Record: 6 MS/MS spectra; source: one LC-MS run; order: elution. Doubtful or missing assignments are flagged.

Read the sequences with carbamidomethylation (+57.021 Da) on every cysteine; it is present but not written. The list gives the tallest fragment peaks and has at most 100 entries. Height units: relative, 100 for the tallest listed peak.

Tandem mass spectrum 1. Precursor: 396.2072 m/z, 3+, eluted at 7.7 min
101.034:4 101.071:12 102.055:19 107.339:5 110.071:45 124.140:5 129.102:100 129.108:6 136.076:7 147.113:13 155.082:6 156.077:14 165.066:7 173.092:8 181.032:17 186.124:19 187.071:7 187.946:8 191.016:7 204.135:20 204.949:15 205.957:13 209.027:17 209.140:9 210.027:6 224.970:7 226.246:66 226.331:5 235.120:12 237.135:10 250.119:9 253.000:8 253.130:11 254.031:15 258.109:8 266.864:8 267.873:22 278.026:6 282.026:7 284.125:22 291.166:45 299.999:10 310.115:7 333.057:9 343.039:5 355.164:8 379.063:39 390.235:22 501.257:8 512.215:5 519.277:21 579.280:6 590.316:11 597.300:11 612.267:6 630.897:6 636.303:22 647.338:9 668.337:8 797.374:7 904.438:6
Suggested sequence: GKPGEAGAEVSGK 99%
Assignments:
147.113 y1
204.135 y2
291.166 y3
390.235 y4
519.277 y5
590.316 y6
647.338 y7
904.438 y10
186.124 b2
597.300 b7
668.337 b8
797.374 b9
129.102 y1-H2O
258.109 internal GEA
284.125 internal PGE
355.164 internal PGEA
102.055 imm. E

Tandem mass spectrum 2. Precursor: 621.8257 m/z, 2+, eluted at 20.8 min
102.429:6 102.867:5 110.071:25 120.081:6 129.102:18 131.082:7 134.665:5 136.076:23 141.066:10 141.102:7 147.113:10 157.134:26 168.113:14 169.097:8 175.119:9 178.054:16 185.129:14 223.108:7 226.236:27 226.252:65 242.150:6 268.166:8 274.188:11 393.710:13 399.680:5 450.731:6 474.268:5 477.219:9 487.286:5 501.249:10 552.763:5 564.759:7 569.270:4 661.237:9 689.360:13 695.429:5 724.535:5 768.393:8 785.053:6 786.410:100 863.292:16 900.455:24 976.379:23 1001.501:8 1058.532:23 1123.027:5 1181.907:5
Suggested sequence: ALGTNPTNAEVR 99%
Assignments:
175.119 y1
274.188 y2
474.268 y4
689.360 y6
786.410 y7
393.710 y7 2+
900.455 y8
450.731 y8 2+
1001.501 y9
1058.532 y10
185.129 b2
242.150 b3
157.134 a2

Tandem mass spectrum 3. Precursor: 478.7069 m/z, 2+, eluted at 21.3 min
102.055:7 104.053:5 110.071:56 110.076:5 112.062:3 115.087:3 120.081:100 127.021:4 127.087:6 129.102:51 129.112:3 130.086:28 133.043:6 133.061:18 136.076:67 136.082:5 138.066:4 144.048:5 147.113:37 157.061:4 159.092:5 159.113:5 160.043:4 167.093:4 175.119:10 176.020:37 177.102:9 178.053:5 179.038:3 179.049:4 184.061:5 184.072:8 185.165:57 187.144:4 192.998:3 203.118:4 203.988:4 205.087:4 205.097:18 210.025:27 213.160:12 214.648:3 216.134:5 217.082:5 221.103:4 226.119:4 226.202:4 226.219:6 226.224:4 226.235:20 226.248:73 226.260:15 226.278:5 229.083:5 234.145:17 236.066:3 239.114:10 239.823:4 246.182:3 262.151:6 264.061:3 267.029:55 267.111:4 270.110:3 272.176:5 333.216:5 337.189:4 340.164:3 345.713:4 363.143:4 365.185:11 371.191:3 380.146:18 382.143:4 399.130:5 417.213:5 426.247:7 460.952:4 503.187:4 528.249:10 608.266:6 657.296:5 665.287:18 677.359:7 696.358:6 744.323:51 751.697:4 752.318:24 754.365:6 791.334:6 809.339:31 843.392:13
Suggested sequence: FGSGMNMGR 85%
Assignments:
175.119 y1
239.114 y4 2+
608.266 y5
665.287 y6
752.318 y7
809.339 y8
205.097 b2
791.334 y8-H2O
177.102 a2
104.053 imm. M
120.081 imm. F

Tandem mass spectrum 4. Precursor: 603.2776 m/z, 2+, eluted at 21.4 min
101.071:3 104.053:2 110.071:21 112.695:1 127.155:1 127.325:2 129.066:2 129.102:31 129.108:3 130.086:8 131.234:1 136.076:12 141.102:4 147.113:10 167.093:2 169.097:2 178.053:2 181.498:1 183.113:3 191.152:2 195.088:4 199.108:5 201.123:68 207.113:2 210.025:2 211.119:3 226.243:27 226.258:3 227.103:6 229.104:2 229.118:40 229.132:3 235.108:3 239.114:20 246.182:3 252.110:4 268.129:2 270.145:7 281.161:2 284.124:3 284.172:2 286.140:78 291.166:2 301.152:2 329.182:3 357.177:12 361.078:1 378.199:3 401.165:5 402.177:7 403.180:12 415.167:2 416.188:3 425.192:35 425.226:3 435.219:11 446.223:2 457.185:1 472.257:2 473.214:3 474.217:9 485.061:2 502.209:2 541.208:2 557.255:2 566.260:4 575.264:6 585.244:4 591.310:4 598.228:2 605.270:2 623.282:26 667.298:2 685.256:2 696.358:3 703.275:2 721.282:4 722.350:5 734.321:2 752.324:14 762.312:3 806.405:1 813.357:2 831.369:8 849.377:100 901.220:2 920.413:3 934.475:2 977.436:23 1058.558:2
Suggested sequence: DLGAPEGMGSGSK 99%
Assignments:
147.113 y1
291.166 y3
378.199 y4
435.219 y5
566.260 y6
623.282 y7
752.324 y8
849.377 y9
425.192 y9 2+
920.413 y10
977.436 y11
229.118 b2
286.140 b3
357.177 b4
129.102 y1-H2O
130.086 y1-NH3
605.270 y7-H2O
734.321 y8-H2O
831.369 y9-H2O
416.188 y9-H2O 2+
268.129 b3-H2O
201.123 a2
329.182 a4
101.071 internal GA-CO
129.066 internal GA
141.102 internal AP-CO
169.097 internal AP
199.108 internal PE-CO
227.103 internal PE
284.124 internal PEG
415.167 internal PEGM
104.053 imm. M

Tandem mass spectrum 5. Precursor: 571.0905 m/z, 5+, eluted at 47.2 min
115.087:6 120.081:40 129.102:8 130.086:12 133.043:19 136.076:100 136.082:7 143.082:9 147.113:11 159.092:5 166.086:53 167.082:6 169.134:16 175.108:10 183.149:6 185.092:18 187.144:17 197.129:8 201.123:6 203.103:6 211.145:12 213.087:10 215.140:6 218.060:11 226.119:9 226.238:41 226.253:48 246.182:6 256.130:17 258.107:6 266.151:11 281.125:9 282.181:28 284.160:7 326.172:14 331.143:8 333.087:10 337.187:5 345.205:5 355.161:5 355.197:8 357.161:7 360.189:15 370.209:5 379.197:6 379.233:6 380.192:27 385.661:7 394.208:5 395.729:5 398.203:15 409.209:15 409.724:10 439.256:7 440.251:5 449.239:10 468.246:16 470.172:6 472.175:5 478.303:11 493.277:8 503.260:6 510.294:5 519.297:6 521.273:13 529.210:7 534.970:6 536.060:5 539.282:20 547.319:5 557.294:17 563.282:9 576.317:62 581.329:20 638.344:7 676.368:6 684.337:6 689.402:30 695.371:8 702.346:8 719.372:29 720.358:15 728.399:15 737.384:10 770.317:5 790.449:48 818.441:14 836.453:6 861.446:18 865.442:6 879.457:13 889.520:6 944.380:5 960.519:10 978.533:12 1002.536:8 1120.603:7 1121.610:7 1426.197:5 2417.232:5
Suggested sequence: TTAPSVYPLAPVCGDTTGSSVTLGCLVK 90%
Assignments:
147.113 y1
246.182 y2
519.297 y4
576.317 y5
689.402 y6
345.205 y6 2+
790.449 y7
395.729 y7 2+
889.520 y8
1120.603 y11
719.372 y14 2+
203.103 b2
557.294 b6
720.358 b7
129.102 y1-H2O
130.086 y1-NH3
185.092 b2-H2O
256.130 b3-H2O
539.282 b6-H2O
702.346 b7-H2O
175.108 a2
266.151 internal PSV-H2O
282.181 internal PLA
284.160 internal PSV
331.143 internal LGC
333.087 internal CGD
355.197 internal APSV
357.161 internal PVC
379.233 internal PLAP
478.303 internal PLAPV
529.210 internal PVCGD
133.043 imm. C(cam)
136.076 imm. Y
1121.610 y11 isotope

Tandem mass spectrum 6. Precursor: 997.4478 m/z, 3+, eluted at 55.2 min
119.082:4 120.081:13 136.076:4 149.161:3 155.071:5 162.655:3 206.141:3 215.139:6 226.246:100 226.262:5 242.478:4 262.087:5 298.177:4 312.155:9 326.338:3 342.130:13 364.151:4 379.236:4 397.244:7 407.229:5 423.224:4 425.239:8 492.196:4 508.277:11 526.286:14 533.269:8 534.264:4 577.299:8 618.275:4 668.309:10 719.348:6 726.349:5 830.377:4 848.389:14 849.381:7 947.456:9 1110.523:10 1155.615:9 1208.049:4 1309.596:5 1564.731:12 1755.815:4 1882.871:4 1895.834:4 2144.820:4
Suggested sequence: [Gln->pyro-Glu]-QVTLTCMVTDFM[Oxidation]PEDIYVEWTNNGK 70%; [Gln->pyro-Glu]-QVTLTCM[Oxidation]VTDFMPEDIYVEWTNNGK 20%
The site of the modification is ambiguous.
Assignments for the leading candidate:
533.269 y5
719.348 y6
848.389 y7
947.456 y8
1110.523 y9
1564.731 y13
312.155 b3
425.239 b4
526.286 b5
830.377 y7-H2O
407.229 b4-H2O
508.277 b5-H2O
668.309 b6-H2O
397.244 a4
342.130 internal PED
364.151 internal TDF
492.196 internal TCMV
618.275 internal PEDIY
120.081 imm. F
136.076 imm. Y

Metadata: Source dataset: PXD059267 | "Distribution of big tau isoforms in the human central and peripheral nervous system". The sample was obtained from Homo sapiens. The sample was digested using trypsin. Precursors were fragmented using HCD; instrument: Orbitrap Exploris 480.